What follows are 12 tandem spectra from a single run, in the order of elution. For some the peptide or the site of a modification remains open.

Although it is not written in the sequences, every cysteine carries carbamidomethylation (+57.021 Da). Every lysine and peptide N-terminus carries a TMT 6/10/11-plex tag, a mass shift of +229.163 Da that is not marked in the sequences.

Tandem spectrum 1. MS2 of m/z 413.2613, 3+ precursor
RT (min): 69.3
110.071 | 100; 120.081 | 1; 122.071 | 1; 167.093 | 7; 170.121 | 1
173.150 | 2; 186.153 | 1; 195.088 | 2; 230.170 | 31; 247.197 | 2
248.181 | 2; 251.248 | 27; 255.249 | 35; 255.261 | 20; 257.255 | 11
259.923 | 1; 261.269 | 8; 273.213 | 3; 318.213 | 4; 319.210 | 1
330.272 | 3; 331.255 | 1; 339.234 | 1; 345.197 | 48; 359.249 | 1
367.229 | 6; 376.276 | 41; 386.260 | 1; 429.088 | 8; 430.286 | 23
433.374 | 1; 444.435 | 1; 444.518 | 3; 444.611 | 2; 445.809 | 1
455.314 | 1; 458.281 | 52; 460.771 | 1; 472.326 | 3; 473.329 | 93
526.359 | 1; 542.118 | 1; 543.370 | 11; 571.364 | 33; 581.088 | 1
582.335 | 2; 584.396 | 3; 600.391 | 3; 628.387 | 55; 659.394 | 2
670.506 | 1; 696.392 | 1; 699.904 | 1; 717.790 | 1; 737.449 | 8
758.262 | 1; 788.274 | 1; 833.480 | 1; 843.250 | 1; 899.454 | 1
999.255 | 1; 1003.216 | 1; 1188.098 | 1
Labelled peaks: H immonium = 110.07 | internal-GH-CO = 167.09 | internal-GH = 195.09 | tag ion = 230.17 | b(1) = 345.20 | y(1)-NH3 = 359.25 | y(1) = 376.28 | a(2) = 430.29 | b(2) = 458.28 | y(2) = 473.33 | a(3) = 543.37 | b(3) = 571.36 | a(4) = 600.39 | b(4) = 628.39
Top hit: DLLGHPK
Estimated confidence: 0.85
Other possibilities: none in contention
Monoisotopic mass: 1236.7596 Da | Observed mass: 1236.762 Da

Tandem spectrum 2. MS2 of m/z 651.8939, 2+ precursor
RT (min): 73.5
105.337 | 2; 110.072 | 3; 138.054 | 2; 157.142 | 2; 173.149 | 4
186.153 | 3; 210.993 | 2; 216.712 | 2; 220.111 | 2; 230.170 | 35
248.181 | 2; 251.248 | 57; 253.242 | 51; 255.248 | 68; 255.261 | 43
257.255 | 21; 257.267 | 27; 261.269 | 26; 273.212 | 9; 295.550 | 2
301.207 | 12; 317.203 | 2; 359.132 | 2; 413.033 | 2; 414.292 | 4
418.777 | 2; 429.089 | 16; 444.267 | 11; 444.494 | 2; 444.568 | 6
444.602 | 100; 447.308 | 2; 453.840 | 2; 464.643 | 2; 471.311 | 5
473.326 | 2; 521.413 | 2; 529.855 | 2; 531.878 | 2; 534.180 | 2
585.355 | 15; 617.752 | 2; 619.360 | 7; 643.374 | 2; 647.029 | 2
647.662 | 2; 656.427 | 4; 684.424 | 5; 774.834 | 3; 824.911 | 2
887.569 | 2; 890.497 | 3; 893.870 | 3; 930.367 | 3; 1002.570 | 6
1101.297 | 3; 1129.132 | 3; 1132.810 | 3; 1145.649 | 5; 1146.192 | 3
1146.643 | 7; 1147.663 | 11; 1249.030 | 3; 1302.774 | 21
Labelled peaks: tag ion = 230.17 | a(1) = 273.21 | b(1) = 301.21 | b(2) = 414.29 | b(3) = 471.31 | b(4) = 585.36 | y(3) = 619.36 | precursor-NH3++ = 643.37 | a(5) = 656.43 | b(5) = 684.42 | y(7) = 1002.57 | precursor = 1302.77
Top hit: ALGNVKQD
Estimated confidence: 0.40
Other possibilities: none in contention
Observed mass: 1301.773 Da

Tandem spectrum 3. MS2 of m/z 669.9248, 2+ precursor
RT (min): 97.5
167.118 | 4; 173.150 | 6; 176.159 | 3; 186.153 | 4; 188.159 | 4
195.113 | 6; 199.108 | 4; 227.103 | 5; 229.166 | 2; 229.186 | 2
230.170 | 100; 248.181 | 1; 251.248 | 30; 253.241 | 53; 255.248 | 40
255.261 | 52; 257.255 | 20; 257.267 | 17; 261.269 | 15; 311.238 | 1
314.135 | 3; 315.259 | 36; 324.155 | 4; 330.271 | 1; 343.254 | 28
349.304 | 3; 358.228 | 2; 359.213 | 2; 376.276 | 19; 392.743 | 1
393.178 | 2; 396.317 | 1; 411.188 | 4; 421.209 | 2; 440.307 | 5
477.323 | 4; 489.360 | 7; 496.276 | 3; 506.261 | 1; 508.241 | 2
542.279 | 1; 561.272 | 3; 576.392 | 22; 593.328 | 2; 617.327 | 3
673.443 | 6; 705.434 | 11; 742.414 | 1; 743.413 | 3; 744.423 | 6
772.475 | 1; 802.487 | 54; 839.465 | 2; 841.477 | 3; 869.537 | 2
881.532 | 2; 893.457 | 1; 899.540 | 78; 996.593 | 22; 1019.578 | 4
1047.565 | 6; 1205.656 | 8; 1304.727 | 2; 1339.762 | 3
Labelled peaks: tag ion = 230.17 | internal-PES = 314.14 | a(1) = 315.26 | internal-PPE = 324.16 | b(1) = 343.25 | y(1) = 376.28 | y(5)-H2O++ = 392.74 | internal-PPES = 411.19 | internal-PPPE = 421.21 | b(2) = 440.31 | y(2) = 489.36 | internal-PPPES = 508.24 | y(3) = 576.39 | y(4) = 705.43 | y(5) = 802.49 | y(6)-H2O = 881.53 | y(6) = 899.54 | y(7) = 996.59
Top hit: LPPPESIK
Estimated confidence: 0.98
Other possibilities: none in contention
Monoisotopic mass: 1337.8324 Da | Protein match: aconitate hydratase (A0A3Q2DEW0) | Protein positions: 623-630 | Observed mass: 1337.835 Da

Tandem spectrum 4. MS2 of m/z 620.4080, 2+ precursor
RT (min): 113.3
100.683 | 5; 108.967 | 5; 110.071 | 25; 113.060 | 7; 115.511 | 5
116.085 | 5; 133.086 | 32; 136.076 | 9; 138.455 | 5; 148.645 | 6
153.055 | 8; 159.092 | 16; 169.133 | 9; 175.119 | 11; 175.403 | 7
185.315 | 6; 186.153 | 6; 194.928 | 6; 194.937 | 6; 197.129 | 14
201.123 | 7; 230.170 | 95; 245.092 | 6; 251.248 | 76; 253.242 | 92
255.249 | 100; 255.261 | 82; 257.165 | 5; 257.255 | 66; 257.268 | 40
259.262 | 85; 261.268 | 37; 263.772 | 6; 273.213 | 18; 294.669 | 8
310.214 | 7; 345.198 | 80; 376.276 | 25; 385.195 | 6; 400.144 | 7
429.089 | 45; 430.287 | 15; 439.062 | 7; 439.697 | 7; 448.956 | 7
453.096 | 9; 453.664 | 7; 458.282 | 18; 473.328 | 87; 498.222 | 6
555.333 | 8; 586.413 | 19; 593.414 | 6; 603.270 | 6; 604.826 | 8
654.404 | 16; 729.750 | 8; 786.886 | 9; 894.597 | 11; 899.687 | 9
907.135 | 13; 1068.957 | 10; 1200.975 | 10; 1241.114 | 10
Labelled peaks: no ion series assigned
Top hit: unidentified
Observed mass: 1238.801 Da

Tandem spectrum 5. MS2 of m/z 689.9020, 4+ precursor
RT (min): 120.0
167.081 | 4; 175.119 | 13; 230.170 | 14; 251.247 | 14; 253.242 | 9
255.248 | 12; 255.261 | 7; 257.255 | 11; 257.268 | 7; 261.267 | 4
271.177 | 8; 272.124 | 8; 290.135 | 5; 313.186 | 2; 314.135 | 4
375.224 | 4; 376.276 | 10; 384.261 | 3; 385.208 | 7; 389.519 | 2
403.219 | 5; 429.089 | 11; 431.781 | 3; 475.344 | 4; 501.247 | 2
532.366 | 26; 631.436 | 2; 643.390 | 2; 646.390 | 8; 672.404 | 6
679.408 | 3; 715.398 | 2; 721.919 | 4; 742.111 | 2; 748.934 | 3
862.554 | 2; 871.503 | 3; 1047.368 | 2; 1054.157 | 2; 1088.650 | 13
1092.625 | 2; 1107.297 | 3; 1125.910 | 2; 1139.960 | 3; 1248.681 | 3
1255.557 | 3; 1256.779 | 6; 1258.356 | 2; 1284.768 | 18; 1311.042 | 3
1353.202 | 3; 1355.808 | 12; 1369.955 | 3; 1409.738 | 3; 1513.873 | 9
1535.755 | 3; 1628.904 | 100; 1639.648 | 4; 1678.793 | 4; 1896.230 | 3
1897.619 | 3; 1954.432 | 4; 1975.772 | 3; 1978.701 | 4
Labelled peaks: no ion series assigned
Top hit: not identified
Observed mass: 2755.579 Da

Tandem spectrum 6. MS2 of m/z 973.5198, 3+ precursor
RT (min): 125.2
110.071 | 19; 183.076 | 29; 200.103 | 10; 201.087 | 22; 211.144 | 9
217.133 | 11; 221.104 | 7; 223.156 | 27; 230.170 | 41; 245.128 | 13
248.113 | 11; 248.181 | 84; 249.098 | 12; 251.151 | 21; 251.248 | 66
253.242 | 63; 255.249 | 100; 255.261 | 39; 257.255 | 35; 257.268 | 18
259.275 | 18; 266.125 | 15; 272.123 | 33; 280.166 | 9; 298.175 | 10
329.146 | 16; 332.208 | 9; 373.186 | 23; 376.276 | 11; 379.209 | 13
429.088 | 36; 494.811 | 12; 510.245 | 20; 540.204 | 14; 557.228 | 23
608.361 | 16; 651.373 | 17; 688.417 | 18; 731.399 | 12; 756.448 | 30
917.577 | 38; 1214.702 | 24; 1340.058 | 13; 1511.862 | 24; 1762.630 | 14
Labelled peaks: no ion series assigned
Top hit: unassigned
Observed mass: 2917.538 Da

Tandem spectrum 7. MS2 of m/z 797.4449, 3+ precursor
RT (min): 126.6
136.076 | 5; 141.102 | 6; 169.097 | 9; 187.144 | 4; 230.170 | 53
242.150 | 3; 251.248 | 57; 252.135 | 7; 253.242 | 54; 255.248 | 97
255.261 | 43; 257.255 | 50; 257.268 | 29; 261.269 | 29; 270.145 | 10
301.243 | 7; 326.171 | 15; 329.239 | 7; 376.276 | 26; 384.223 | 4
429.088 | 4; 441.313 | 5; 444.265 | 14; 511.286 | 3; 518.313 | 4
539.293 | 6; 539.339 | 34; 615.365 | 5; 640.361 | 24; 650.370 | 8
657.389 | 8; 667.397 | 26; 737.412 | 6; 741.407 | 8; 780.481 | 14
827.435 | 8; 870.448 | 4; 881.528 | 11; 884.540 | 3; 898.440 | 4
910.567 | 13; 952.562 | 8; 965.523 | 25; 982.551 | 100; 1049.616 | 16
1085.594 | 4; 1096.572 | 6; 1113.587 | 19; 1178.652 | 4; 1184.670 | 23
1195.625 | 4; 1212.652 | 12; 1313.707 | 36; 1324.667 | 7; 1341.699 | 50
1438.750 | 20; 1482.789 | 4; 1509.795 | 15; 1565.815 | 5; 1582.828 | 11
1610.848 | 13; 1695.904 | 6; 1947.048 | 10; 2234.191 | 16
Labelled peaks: Y immonium = 136.08 | tag ion = 230.17 | a(1) = 301.24 | b(1) = 329.24 | y(1) = 376.28 | y(2) = 539.34 | y(3)-NH3 = 650.37 | y(3) = 667.40 | y(4) = 780.48 | y(5) = 881.53 | y(6) = 952.56 | y(15)-NH3++ = 965.52 | y(7) = 1049.62 | y(8) = 1178.65 | y(15) = 1947.05
Top hit: VNGRPLDMVEPATLQYK at M+1
Estimated confidence: 0.90
Other possibilities: none in contention
Monoisotopic mass: 2388.3241 Da | Observed mass: 2389.313 Da (M+1 peak)

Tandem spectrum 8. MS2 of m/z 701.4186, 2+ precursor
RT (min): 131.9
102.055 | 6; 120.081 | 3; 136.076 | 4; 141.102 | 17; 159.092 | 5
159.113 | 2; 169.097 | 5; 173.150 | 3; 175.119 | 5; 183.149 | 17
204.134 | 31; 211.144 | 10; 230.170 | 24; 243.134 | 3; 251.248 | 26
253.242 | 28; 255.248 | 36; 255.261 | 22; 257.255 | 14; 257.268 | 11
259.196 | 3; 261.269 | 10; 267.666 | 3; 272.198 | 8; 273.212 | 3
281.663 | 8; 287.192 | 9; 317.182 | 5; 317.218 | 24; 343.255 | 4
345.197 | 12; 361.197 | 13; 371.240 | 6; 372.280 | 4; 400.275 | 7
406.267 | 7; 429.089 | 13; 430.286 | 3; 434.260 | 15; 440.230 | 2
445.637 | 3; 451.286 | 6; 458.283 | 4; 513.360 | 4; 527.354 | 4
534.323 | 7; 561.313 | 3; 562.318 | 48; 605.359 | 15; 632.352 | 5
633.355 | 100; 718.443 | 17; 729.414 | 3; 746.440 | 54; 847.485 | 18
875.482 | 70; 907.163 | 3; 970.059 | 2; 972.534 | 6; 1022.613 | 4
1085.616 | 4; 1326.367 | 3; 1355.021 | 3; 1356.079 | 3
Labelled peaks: no ion series assigned
Top hit: unknown
Observed mass: 1400.823 Da

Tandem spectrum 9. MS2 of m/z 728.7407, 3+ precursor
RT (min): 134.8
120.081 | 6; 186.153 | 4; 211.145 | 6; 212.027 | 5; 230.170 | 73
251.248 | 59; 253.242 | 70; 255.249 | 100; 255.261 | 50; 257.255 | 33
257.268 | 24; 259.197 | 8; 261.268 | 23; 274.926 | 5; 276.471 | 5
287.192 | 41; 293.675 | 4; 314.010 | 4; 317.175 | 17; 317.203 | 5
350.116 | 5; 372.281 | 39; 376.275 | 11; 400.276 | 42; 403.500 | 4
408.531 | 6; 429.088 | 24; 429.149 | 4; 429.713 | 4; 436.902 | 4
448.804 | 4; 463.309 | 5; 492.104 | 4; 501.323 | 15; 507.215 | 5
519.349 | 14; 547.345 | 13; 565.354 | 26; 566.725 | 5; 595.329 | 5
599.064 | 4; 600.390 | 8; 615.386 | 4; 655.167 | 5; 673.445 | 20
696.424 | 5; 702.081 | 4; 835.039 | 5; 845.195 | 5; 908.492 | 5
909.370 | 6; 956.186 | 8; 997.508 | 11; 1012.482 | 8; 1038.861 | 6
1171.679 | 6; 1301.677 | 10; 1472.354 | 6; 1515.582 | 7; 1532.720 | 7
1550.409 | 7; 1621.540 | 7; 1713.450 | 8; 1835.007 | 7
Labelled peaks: tag ion = 230.17 | a(1) = 259.20 | b(1) = 287.19 | y(1) = 376.28 | y(2) = 463.31 | y(4) = 673.45 | b(5) = 696.42 | b(8) = 997.51
Top hit: GAPIQDEGWNTIPISK
Estimated confidence: 0.70
Other possibilities: none in contention
Observed mass: 2183.200 Da

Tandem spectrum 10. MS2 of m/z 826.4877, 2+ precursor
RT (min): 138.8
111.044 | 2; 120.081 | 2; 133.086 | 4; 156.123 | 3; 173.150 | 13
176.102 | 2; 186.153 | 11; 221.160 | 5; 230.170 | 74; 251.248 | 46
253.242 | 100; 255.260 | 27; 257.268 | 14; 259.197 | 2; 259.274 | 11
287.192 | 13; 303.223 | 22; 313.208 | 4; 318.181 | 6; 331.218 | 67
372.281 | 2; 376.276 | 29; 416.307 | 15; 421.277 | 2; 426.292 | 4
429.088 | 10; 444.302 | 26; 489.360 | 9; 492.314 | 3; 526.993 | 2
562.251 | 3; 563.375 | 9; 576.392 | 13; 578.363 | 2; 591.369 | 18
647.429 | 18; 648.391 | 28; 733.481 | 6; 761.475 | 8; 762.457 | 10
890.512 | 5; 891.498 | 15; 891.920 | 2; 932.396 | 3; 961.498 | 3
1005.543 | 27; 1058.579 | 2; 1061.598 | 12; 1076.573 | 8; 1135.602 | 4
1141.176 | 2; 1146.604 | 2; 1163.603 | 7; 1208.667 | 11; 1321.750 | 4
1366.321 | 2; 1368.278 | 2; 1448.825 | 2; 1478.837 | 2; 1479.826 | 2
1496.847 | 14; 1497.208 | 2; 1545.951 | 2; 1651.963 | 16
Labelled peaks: F immonium = 120.08 | tag ion = 230.17 | a(1) = 303.22 | b(1) = 331.22 | y(1) = 376.28 | y(3) = 576.39 | y(4) = 647.43 | y(5) = 762.46 | b(6) = 890.51 | b(7) = 1005.54 | b(8)-H2O = 1058.58 | b(8) = 1076.57 | y(10) = 1321.75 | precursor = 1651.96
Top hit: TFDALLDALSK
Estimated confidence: 0.45
Other possibilities: TFDALLDASLK, 0.10
Observed mass: 1650.961 Da

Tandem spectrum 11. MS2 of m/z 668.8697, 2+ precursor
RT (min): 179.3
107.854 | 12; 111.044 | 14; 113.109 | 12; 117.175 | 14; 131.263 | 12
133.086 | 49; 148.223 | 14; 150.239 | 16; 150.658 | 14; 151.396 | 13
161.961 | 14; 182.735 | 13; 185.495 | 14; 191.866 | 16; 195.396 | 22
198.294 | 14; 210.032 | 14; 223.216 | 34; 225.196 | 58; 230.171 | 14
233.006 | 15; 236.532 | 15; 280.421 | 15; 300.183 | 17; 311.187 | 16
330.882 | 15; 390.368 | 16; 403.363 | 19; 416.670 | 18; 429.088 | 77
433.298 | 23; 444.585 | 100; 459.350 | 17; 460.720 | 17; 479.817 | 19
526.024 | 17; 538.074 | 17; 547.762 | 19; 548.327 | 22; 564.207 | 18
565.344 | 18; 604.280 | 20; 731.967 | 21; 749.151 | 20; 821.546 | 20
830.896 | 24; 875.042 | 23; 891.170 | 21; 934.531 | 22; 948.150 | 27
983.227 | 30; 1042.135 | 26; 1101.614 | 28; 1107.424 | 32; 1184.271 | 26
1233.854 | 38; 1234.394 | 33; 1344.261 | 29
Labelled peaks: no ion series assigned
Top hit: none found
Observed mass: 1335.725 Da

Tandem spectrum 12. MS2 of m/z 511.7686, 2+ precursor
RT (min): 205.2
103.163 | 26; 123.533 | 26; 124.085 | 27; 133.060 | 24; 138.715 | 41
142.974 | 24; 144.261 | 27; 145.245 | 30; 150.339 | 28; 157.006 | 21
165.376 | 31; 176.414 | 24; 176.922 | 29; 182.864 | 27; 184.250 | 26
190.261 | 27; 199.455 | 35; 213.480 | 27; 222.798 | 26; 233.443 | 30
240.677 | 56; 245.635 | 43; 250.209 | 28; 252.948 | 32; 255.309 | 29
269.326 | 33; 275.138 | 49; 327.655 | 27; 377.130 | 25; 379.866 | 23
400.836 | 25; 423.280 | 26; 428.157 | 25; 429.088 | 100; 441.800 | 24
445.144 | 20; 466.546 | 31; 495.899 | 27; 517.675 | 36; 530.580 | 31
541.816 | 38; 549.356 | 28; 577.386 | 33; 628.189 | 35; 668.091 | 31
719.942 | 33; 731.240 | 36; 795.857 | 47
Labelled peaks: no ion series assigned
Top hit: no confident match
Observed mass: 1021.523 Da

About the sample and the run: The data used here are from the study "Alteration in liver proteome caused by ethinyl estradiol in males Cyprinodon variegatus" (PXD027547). The biological source of the sample is Cyprinodon variegatus. Sample conditions: run type: fraction series; material: liver; sex: male; TMT mix: 5 ethinyl estradiol 100 ng/L pools and 5 solvent control (DMSO) pools; time: 7 days exposure. Peptides were produced with trypsin as the protease. Data were collected on LTQ Orbitrap Elite.